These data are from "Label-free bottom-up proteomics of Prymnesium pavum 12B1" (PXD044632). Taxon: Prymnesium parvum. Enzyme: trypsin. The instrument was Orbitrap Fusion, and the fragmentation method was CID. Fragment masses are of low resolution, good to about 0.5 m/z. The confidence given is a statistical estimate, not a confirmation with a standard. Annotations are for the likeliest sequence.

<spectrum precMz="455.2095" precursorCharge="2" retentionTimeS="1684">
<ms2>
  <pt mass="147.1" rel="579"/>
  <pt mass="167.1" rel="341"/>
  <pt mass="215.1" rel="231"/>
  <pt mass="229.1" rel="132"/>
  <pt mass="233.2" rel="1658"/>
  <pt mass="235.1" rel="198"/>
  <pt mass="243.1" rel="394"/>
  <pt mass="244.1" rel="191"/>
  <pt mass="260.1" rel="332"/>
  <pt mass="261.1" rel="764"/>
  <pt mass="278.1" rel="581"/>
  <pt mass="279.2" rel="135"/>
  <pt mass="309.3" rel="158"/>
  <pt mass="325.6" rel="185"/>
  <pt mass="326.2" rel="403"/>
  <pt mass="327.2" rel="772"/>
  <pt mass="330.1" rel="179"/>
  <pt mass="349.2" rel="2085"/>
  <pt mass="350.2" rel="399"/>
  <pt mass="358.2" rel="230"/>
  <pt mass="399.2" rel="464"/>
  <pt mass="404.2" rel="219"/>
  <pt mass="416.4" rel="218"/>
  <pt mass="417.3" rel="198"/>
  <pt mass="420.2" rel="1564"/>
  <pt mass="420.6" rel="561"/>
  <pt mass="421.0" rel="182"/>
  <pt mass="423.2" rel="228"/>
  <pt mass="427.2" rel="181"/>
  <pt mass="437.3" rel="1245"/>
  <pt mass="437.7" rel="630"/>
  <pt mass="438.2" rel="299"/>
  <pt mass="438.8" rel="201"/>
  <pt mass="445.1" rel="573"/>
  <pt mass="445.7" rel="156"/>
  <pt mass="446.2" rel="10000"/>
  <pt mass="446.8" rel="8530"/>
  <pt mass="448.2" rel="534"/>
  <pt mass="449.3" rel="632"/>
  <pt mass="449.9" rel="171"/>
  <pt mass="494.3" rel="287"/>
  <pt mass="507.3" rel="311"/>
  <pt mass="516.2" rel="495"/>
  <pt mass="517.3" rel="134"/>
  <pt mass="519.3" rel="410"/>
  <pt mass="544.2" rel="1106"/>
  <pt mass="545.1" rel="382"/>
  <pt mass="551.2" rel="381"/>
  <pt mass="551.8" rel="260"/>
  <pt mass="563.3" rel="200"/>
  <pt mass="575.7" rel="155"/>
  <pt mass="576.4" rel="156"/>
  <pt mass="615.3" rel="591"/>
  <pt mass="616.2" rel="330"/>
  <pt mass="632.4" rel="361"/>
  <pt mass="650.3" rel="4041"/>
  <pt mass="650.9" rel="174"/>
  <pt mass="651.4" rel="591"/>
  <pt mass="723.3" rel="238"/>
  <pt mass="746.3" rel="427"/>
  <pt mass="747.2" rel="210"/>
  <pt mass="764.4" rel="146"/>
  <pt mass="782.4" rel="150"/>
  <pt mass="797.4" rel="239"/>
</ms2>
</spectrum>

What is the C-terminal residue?
Lysine, symbol K.

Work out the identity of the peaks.
147.1 y1, 278.1 y2, 349.2 y3, 448.2 y4, 650.3 y6, 260.1 b2, 261.1 y2-NH3, 243.1 b2-NH3, 445.1 b4-NH3, 544.2 b5-NH3, 615.3 b6-NH3, 746.3 b7-NH3, 446.2 p-H2O^2, 350.2 y3 iso1, 545.1 b5-NH3 iso1, 747.2 b7-NH3 iso1

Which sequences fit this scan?
QMSDVAMK
Estimated probability: 99%

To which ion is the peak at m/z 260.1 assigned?
mz=260.1; ion=b2; description=the first 2 residues (QM), charge 1+

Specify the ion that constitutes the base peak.
Ion: p-H2O^2. m/z: 446.2. Corresponds to the whole peptide after loss of water.

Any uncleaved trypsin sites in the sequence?
Missed sites: 0.